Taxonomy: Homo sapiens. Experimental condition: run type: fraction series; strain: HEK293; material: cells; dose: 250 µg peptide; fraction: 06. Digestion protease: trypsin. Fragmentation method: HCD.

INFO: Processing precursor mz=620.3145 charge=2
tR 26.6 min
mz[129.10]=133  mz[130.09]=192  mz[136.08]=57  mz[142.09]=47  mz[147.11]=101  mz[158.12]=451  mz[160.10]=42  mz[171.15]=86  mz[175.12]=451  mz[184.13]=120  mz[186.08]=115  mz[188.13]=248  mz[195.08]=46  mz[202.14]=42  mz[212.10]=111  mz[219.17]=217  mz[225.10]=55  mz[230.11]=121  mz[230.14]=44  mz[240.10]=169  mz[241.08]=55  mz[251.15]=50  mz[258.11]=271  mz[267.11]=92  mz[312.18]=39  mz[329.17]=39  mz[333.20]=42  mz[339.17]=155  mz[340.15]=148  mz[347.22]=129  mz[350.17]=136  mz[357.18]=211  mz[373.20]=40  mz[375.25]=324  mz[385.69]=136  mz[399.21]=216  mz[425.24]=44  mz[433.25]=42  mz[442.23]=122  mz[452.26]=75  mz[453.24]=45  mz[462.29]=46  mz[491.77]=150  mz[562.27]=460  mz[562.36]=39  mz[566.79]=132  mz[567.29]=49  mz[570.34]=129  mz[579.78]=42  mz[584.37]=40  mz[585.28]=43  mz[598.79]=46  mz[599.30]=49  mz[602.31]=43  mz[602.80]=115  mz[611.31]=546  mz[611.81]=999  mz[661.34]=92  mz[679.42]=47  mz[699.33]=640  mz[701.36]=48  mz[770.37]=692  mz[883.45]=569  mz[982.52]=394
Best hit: QEVLAHYSHR (99%)
Explained intensity: 66%
Species: Homo sapiens
Order taken from the database: Q1-E2
Fragment ions: precursor-NH3++ 611.81 | y(6) 770.37 | y(5) 699.33 | y(7) 883.45 | precursor-H2O++ 611.31 | y(4) 562.27 | y(1) 175.12 | y(8) 982.52 | b(2) 258.11 | y(3) 399.21 | b(3) 357.18 | b(2)-H2O 240.10 | b(3)-H2O 339.17 | y(8)++ 491.77 | b(3)-NH3 340.15 | y(6)++ 385.69 | y(5)++ 350.17 | y(7)++ 442.23 | a(2) 230.11 | b(6)-NH3 661.34 | b(4)-H2O 452.26 | imm(Y) 136.08 | b(2)-NH3 241.08 | internal SH 225.10 | b(4)-NH3 453.24 | y(2) 312.18